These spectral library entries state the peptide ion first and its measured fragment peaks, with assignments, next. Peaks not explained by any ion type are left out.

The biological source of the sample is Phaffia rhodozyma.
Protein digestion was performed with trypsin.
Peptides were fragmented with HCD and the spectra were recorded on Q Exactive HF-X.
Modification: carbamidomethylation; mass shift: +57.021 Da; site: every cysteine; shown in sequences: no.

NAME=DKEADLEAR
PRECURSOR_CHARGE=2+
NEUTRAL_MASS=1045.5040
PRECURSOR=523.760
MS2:
803.389 <100> "y7"
674.347 <70> "y6"
226.119 <41> "b2-H2O"
244.129 <35> "b2"
246.156 <34> "y2"
488.283 <32> "y4"
603.310 <27> "y5"
373.171 <21> "b3"
175.119 <19> "y1"
466.246 <19> "y8²⁺"
514.753 <15> "p-H2O²⁺"
355.160 <14> "b3-H2O"
785.375 <10> "y7-H2O"
Confidence: high, 99%